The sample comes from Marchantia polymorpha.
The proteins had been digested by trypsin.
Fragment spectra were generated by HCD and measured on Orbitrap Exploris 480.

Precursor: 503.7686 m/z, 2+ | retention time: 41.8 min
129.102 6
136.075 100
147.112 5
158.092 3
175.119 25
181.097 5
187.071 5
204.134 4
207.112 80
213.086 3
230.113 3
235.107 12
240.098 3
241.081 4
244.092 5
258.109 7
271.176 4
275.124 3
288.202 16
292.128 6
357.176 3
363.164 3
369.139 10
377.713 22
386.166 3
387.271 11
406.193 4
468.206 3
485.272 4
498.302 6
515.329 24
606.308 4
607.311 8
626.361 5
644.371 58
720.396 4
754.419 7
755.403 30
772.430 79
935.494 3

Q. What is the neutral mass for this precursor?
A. The m/z less the proton mass (1.00728), all multiplied by 2, is 1005.523 Da.

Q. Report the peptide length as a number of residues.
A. Length: 8 residues.

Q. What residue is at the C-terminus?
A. Arginine, i.e. R.

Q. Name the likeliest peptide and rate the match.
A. {"AYQEQVLR": "99%"}

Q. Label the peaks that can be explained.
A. 136.075 (imm(Y)), 207.112 (a(2)+), 772.430 (y(6)+), 644.371 (y(5)+), 755.403 (y(6)-NH3+), 175.119 (y(1)+), 515.329 (y(4)+), 377.713 (y(6)-H2O++), 288.202 (y(2)+), 235.107 (b(2)+), 387.271 (y(3)+), 258.109 (internal-QE), 754.419 (y(6)-H2O+), 292.128 (internal-YQ), 498.302 (y(4)-NH3+), 626.361 (y(5)-H2O+), 271.176 (y(2)-NH3+), 240.098 (internal-QE-H2O), 363.164 (b(3)+), 386.166 (internal-QEQ), 230.113 (internal-QE-CO), 357.176 (internal-EQV), 935.494 (y(7)+), 158.092 (y(1)-NH3+)

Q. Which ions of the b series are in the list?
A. b2 and b3.